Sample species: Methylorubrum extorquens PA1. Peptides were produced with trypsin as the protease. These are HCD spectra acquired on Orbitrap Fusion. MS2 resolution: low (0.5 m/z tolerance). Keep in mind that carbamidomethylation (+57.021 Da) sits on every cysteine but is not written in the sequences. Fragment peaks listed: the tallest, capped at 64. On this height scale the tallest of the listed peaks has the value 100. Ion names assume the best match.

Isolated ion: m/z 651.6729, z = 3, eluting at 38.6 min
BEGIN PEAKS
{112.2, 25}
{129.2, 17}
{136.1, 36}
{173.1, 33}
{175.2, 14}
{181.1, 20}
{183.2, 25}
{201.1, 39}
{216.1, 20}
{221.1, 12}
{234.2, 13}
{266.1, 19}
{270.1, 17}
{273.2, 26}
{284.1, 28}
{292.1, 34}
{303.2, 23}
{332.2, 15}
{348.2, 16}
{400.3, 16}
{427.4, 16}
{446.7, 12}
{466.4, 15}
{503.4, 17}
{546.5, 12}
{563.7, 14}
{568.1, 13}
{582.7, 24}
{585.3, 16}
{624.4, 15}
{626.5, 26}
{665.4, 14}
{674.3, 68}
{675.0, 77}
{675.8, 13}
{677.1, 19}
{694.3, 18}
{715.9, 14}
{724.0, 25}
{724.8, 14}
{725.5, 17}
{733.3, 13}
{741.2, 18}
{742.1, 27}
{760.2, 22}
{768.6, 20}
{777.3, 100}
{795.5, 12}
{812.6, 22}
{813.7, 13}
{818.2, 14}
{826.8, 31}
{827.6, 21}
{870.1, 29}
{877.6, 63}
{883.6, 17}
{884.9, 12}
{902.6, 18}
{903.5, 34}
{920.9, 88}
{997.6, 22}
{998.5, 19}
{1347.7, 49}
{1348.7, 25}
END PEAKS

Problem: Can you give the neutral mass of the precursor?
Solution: It comes to 1951.997 Da, via (m/z − 1.00728) × 3.

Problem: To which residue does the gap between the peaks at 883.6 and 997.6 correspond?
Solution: Observed 114.0, residue mass 114.0, matched to asparagine (N).

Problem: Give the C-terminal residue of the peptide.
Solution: R = arginine.

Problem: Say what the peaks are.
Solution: 175.2 y1; 303.2 y2; 466.4 y3; 624.4 y5; 725.5 y6; 812.6 y7; 883.6 y8; 997.6 y9; 563.7 y10^2; 677.1 y12^2; 741.2 y13^2; 777.3 y14^2; 826.8 y15^2; 585.3 y16^3; 920.9 y17^2; 201.1 b2; 665.4 b13^2; 715.9 b14^2; 183.2 b2-18; 284.1 b3-18; 173.1 a2; 136.1 imm. Y; 813.7 y7 iso1

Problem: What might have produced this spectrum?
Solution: ISTVAENIQNASTTGYKR
Probability: 99%
Lower-ranked matches: none close

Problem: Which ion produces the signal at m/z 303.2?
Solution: m/z 303.2 corresponds to y2, i.e. the last 2 residues (KR), charge 1+.

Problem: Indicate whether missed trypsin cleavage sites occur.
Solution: The sequence shows 1: after K17.

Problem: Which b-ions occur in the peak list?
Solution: b2, b13 and b14.

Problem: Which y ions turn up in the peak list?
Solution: y1, y2, y3, y5, y6, y7, y8, y9, y10, y12, y13, y14, y15, y16 and y17.